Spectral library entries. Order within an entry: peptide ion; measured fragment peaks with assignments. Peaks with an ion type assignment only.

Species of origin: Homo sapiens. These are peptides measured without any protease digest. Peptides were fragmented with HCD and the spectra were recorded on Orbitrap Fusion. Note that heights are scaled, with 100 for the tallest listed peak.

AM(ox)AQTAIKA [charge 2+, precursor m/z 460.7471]
702.41 <100> y7; 218.15 <78> y2; 219.08 <62> b2;
84.08 <54> imm. K-NH3; 703.34 <38> b7; 155.08 <36> b2-CH4SO;
428.75 <35> parent-CH4SO^2; 86.10 <28> imm. L/I; 354.18 <25> b4-CH4SO;
283.14 <24> internal AQT-H2O; 503.32 <18> y5; 200.10 <16> internal AQ;
372.19 <15> internal AQTA; 631.38 <15> y6; 290.12 <13> b3;
301.15 <13> internal AQT; 425.23 <13> y8^2; 201.12 <12> y2-NH3;
331.23 <12> y3; 590.26 <12> b6; 639.35 <12> b7-CH4SO;
416.22 <10> b8^2; 451.74 <9> parent-H2O^2; 526.26 <9> b6-CH4SO;
242.19 <9> internal IK; 402.27 <8> y4; 685.33 <8> b7-H2O;
226.12 <7> b3-CH4SO; 101.07 <7> imm. Q; 230.11 <7> internal QT;
418.18 <7> b4; 84.04 <6> imm. Q-NH3; 393.23 <6> y8-CH4SO^2;
173.09 <6> internal TA
How sure: 0.99

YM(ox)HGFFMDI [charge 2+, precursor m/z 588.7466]
86.10 <100> imm. L/I; 247.13 <67> y2; 523.20 <66> b8^2;
120.08 <64> imm. F; 930.36 <64> b7; 799.32 <48> b6;
1045.39 <43> b8; 132.10 <42> y1; 110.07 <42> imm. H;
136.08 <32> imm. Y; 652.26 <27> b5; 104.05 <22> imm. M;
195.09 <15> internal HG; 624.26 <13> a5; 247.08 <13> internal MD;
229.12 <13> y2-H2O; 384.17 <12> b3-CH4SO; 342.16 <12> internal HGF;
771.33 <12> a6; 735.32 <11> b6-CH4SO
How sure: 0.99

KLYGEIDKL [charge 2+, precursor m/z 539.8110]
84.08 <100> imm. K-NH3; 86.10 <53> imm. L/I; 837.43 <24> y7;
132.10 <24> y1; 819.43 <23> b7; 950.52 <15> y8;
350.13 <14> internal YGE; 136.08 <11> imm. Y; 260.20 <11> y2;
531.30 <9> parent-NH3^2; 84.04 <8> imm. E-H2O; 375.22 <7> y3;
242.19 <7> b2; 704.40 <6> b6; 591.31 <6> b5;
674.37 <6> y6; 947.52 <6> b8; 463.22 <6> internal LYGE;
101.11 <6> a1; 224.18 <5> b2-H2O
How sure: 0.99

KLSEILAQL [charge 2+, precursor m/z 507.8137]
86.10 <100> imm. L/I; 84.08 <68> imm. K-NH3; 684.43 <44> b6;
883.52 <36> b8; 755.47 <36> b7; 132.10 <35> y1;
571.35 <34> b5; 84.04 <27> imm. E-H2O; 101.07 <18> imm. Q;
243.13 <18> y2-NH3; 442.27 <16> b8^2; 200.10 <15> internal AQ;
242.15 <13> y2-H2O; 260.16 <13> y2; 378.24 <11> b7^2;
499.30 <9> parent-NH3^2; 314.17 <8> y3-NH3; 331.20 <8> y3;
330.17 <8> internal LSE; 543.35 <7> a5; 102.05 <7> imm. E;
656.43 <7> a6; 458.26 <6> b4; 242.19 <6> b2
How sure: 0.99

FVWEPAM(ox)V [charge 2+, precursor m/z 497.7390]
120.08 <100> imm. F; 219.15 <75> a2; 433.21 <67> y4;
562.27 <49> b4; 316.13 <48> internal PAM(ox); 877.39 <45> b7;
159.09 <43> imm. W; 247.14 <43> b2; 730.36 <38> b6;
118.09 <37> y1; 748.33 <31> y6; 265.12 <31> y2;
201.12 <24> y2-CH4SO; 684.34 <15> y6-CH4SO; 369.21 <13> y4-CH4SO
How sure: 0.99

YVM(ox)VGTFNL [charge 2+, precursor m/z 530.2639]
86.10 <100> imm. L/I; 120.08 <64> imm. F; 132.10 <44> y1;
136.08 <38> imm. Y; 928.43 <30> b8; 410.18 <25> b3;
667.32 <13> b6; 246.15 <12> y2; 235.15 <10> a2;
521.26 <10> parent-H2O^2; 814.39 <9> b7; 247.11 <9> internal VM(ox);
509.25 <8> b4; 219.12 <7> internal VM(ox)-CO; 87.06 <7> imm. N;
649.31 <6> b6-H2O; 796.38 <6> b7-H2O; 263.14 <6> b2;
262.12 <6> internal FN
How sure: 0.99